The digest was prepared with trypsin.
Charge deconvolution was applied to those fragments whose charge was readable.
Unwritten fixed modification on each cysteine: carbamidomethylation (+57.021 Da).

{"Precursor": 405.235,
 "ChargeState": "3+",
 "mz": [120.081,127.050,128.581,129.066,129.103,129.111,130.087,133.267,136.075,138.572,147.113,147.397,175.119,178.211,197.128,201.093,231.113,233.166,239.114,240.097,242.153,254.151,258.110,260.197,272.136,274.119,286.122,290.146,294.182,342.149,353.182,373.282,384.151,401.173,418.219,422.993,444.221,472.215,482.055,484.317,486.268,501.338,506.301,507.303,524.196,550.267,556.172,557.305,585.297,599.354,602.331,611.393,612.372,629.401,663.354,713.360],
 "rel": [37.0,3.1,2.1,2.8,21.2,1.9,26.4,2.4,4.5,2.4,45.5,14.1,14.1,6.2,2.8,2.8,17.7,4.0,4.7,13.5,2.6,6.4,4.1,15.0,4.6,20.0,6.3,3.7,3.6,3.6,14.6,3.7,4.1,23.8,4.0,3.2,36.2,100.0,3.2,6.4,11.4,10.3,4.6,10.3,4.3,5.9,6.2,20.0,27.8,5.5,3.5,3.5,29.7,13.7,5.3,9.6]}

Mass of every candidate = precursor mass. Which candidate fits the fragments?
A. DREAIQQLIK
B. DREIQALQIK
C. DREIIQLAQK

Candidate A: DREAIQQLIK. Count the b and y ions that match: 10 for A, 7 for B and 5 for C.

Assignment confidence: 0.99
Interpreted peaks:
472.215,b4
147.113,y1
444.221,a4
612.372,y5-NH3
585.297,b5
130.087,y1-NH3
129.103,y1-H2O
557.305,a5
260.197,y2
629.401,y5
501.338,y4
713.360,b6
484.317,y4-NH3
272.136,b2
384.151,b3-NH3
373.282,y3
201.093,b3²⁺
242.153,IQ internal